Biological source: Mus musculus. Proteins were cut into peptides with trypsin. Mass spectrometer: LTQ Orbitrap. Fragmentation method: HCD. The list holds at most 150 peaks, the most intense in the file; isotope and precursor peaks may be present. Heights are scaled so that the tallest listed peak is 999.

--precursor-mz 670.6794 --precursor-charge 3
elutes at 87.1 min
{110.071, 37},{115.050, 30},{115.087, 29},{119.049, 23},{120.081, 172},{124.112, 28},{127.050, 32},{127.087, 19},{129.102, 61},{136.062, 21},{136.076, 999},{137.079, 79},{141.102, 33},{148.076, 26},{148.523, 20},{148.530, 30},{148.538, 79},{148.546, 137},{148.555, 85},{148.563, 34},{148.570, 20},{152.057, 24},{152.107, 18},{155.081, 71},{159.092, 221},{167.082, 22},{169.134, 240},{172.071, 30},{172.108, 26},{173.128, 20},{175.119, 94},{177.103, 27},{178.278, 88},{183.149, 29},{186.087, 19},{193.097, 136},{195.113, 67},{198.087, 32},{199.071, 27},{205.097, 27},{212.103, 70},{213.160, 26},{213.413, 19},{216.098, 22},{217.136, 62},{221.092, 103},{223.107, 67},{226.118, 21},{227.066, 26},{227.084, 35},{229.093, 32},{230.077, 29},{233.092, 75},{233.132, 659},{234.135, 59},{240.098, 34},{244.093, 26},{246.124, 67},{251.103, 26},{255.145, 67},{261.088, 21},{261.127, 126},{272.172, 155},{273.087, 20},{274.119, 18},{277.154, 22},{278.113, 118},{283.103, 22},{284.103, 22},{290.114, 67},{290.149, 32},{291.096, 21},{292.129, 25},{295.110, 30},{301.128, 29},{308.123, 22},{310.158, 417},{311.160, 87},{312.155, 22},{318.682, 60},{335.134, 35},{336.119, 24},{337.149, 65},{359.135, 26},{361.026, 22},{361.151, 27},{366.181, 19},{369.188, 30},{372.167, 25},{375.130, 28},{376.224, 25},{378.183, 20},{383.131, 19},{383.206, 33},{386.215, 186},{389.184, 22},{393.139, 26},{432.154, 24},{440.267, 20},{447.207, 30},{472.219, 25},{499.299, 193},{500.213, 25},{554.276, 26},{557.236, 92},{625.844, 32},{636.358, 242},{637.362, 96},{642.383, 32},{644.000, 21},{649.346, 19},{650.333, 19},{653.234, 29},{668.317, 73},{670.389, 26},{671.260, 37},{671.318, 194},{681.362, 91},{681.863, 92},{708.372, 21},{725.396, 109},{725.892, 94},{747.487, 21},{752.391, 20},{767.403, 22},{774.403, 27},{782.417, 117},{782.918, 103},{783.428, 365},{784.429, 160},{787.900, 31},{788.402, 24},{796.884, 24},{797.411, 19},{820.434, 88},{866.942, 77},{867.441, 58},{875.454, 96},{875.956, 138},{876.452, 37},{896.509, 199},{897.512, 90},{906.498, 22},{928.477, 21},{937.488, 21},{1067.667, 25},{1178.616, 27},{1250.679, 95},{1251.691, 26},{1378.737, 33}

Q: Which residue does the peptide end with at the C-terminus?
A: Arginine (R).

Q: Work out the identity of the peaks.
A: a2 = 233.13 | y6 = 783.43 | y5 = 636.36 | immonium W = 159.09 | y7 = 896.51 | y4 = 499.30 | y3 = 386.22 | immonium F = 120.08 | y6 isotope = 784.43 | y2 = 272.17 | y12++ isotope = 875.96 | b2 = 261.13 | y11++ = 782.42 | y10++ = 725.40 | y11++ isotope = 782.92 | y12++ = 875.45 | y5 isotope = 637.36 | y8 = 1250.68 | y10++ isotope = 725.89 | y1 = 175.12 | y9-NH3++ isotope = 681.86 | y9-NH3++ = 681.36 | y7 isotope = 897.51 | y12-NH3++ = 866.94 | internal-NAQK(+226.08) = 668.32 | internal-NP = 212.10 | y2-NH3 = 255.15 | y5++ = 318.68 | a2 isotope = 234.14 | y12-NH3++ isotope = 867.44 | y12++ 2nd isotope = 876.45 | immonium H = 110.07 | b3-CH4SO = 383.21 | y9 = 1378.74 | y8++ = 625.84 | b3 = 447.21 | y3-NH3 = 369.19 | internal-WN = 301.13 | internal-AQK(+226.08) = 554.28 | y8 isotope = 1251.69 | internal-WNA = 372.17 | internal-K(+226.08)IFH = 752.39 | internal-NA = 186.09 | p-CH4SO+++ = 649.35

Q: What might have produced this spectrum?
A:
- M(+15.99)IWNAQK(+226.08)IFHINPR [very likely, 90%]

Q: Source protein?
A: DNA-directed RNA polymerase II subunit RPB1 (Polr2a, P08775), residues 986 to 999.

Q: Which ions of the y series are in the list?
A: y1, y2, y3, y4, y5, y6, y7, y8, y9, y10, y11 and y12.

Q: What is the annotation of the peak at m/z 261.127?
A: For m/z 261.127, the assignment is b2: the first 2 residues (MI), charge 1+.